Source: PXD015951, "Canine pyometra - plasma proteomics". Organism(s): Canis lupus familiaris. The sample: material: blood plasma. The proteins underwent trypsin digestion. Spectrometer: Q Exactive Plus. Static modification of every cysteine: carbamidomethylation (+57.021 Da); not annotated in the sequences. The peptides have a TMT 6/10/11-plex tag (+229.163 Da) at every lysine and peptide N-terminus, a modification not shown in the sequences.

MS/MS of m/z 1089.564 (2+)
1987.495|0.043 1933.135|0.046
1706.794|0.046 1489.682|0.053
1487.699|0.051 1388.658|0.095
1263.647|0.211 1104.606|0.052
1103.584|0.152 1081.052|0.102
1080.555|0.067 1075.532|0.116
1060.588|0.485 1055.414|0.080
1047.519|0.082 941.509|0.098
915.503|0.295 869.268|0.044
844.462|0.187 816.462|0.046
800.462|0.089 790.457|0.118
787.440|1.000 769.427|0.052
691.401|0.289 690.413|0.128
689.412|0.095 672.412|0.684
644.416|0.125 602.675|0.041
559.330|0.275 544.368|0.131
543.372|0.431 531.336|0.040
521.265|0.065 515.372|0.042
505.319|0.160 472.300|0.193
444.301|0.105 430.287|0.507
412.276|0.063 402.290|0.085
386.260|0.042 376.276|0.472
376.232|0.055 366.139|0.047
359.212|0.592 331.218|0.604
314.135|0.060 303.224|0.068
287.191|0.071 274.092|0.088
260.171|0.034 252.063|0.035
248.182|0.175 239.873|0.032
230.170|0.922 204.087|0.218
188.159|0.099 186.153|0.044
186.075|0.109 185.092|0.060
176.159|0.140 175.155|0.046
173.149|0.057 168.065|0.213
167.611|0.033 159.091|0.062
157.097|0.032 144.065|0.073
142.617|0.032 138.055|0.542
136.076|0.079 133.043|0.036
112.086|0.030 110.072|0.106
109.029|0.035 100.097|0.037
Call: EISLQDCPSEVWEK
Confidence in the match: almost certain
Chemical formula: C90[13C]8H154N20[15N]2O31S; Monoisotopic mass: 2177.1080 Da; Explained intensity: 48%; Bond coverage: 11 of 13; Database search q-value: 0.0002; Organism: Canis lupus; Neutral mass: 2177.113 Da; Order not fixed by the main ion series: P8-E10
Annotated peaks:
376.276: y1
505.319: y2
691.401: y3
790.457: y4
1103.584: y7
1263.647: y8
1706.794: y12
359.212: b1
472.300: b2
559.330: b3
672.412: b4
800.462: b5
915.503: b6
1075.532: b7
1388.658: b10
1487.699: b11
1489.682: y10-NH3
331.218: a1
444.301: a2
531.336: a3
644.416: a4
1080.555: prec-H2O++
1081.052: prec-NH3++
314.135: internal-PSE
133.043: Imm-C(cam)
159.091: Imm-W
230.170: cleaved tag